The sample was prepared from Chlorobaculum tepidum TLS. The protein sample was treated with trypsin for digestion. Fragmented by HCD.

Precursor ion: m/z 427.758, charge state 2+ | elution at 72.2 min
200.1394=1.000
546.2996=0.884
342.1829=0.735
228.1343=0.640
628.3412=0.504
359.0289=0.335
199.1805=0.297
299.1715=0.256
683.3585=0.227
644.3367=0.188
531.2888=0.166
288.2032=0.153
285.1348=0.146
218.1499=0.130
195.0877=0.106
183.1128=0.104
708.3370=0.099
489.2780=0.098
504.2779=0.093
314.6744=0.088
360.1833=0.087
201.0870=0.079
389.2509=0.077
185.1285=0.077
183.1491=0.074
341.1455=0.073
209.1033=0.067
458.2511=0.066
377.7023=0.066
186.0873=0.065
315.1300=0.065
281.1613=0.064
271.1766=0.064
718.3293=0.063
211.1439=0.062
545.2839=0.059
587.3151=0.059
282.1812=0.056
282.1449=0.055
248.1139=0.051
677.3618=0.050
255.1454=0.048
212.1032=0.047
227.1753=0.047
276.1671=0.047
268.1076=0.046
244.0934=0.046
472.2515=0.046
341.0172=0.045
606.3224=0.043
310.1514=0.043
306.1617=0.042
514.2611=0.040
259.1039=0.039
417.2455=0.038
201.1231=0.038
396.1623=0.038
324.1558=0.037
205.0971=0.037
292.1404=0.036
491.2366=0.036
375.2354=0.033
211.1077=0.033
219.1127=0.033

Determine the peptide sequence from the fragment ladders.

In neutral form, the 2+ precursor at m/z 427.758 has a mass of 853.501 Da.

y series, reading in from the C-terminus, initial value water plus a proton (19.018):
y2 288.2032: +269.1854 = tentatively L/I + R, order unknown
y3 417.2455: +129.0423 = E
y4 531.2888: +114.0433 = N
y5 628.3412: +97.0524 = P
Beyond the last y ion, up to the whole peptide (MH+): 226.17 = tentatively L/I + L/I

Combined: <gap 226.17>PNE<gap 269.1854>. These steps give only the mass of each gap.

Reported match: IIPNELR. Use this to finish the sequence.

The gap of 226.17 is II, calculated 226.168.
The gap of 269.1854 is LR, calculated 269.185.
Its calculated mass is 853.502 Da, and the precursor gives 853.501.

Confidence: high, 95%
Peaks accounted for:
| m/z | ion |
|---|---|
| 628.3412 | y5 |
| 199.1805 | a2 |
| 531.2888 | y4 |
| 288.2032 | y2 |
| 314.6744 | y5 2+ |
| 271.1766 | y2-NH3 |
| 227.1753 | b2 |
| 306.1617 | y5-NH3 2+ |
| 514.2611 | y4-NH3 |
| 417.2455 | y3 |